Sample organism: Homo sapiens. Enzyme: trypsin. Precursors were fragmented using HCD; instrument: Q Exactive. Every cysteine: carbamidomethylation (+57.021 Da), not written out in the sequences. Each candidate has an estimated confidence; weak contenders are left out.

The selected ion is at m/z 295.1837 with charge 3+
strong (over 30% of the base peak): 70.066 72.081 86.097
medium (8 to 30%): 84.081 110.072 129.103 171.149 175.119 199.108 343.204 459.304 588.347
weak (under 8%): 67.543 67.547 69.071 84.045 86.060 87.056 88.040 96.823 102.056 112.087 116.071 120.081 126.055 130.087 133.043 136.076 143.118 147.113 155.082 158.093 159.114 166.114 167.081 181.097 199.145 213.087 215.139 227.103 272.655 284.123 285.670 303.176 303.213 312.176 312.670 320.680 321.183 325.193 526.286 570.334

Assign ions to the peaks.
72.081 (imm(V)) | 70.066 (imm(P)) | 171.149 (a(2)) | 175.119 (y(1)) | 459.304 (y(4)) | 84.081 (imm(K-NH3)) | 588.347 (y(5)) | 343.204 (y(6)^2) | 199.108 (int. PE-CO) | 84.045 (imm(E-H2O)) | 227.103 (int. PE) | 112.087 (imm(R-NH3)) | 102.056 (imm(E)) | 199.145 (b(2)) | 158.093 (y(1)-NH3) | 285.670 (y(5)-H2O^2) | 303.213 (y(2)) | 570.334 (y(5)-H2O) | 284.123 (int. PEG)

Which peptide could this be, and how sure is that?
  VVPEGVKR	95%